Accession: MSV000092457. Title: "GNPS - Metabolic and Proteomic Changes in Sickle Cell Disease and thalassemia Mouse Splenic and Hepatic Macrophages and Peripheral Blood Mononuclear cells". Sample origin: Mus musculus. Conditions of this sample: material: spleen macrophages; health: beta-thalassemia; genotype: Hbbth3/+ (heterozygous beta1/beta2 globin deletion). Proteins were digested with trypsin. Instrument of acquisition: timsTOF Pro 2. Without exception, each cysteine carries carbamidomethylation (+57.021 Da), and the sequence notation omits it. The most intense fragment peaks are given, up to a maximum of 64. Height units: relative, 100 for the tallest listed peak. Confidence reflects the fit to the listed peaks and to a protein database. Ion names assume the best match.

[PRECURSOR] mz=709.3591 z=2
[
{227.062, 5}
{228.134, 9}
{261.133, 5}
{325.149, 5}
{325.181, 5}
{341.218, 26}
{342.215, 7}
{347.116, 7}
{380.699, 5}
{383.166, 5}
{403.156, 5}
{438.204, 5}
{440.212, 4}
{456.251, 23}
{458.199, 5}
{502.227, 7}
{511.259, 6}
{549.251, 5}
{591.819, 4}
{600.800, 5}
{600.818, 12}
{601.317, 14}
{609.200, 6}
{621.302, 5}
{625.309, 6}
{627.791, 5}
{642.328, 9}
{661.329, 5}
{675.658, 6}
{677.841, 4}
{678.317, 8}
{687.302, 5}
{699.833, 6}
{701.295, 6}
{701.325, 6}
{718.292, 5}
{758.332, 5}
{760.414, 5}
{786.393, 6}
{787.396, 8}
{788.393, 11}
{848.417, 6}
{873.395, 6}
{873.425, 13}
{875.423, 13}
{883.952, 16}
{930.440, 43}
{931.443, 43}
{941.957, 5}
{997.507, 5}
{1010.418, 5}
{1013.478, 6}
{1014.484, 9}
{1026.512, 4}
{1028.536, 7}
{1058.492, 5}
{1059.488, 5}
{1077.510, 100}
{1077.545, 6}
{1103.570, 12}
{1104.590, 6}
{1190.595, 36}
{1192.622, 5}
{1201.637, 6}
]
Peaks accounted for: 228.134 -> b2, 341.218 -> b3, 456.251 -> y4, 625.309 -> y5-NH3, 642.328 -> y5, 786.393 -> y7, 873.425 -> y8, 930.440 -> y9, 931.443 -> y9 isotope, 1059.488 -> y10-H2O, 1077.510 -> y10, 1190.595 -> y11
Best candidate: NLLFGSGSWPRPS (0.99)
Mods: none; Mass error: -8.0 ppm; Intensity explained: 49%; Termini: one end was not made by the enzyme